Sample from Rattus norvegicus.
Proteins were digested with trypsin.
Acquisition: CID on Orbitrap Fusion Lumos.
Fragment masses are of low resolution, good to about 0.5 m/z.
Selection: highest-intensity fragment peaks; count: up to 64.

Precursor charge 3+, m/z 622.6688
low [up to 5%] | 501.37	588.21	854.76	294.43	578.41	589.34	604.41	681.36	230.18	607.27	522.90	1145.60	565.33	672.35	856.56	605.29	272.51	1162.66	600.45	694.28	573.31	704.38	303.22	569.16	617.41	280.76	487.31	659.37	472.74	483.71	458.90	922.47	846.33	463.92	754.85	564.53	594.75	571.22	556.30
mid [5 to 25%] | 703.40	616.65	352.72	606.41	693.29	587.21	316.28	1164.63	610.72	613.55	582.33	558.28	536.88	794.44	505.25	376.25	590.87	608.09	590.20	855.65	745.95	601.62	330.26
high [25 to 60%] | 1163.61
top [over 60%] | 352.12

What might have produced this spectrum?
(+229.16)-RTTDPGSGATSTEK(+229.16)
Confidence: very high
Other candidates: -

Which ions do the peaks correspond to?
352.12: b4(2+), 376.25: y1, 501.37: b8(2+), 505.25: y2 or y8(2+), 536.88: b9(2+), 573.31: y10-18(2+), 578.41: b10-18(2+), 582.33: y10(2+), 587.21: b10(2+), 606.41: y3, 607.27: y3 M+1, 616.65: p-18(3+), 672.35: b12-18(2+), 693.29: y4, 694.28: y4 M+1, 703.40: b4, 704.38: b4 M+1, 745.95: b13(2+), 794.44: y5, 922.47: y7, 1163.61: y10, 1164.63: y10 M+1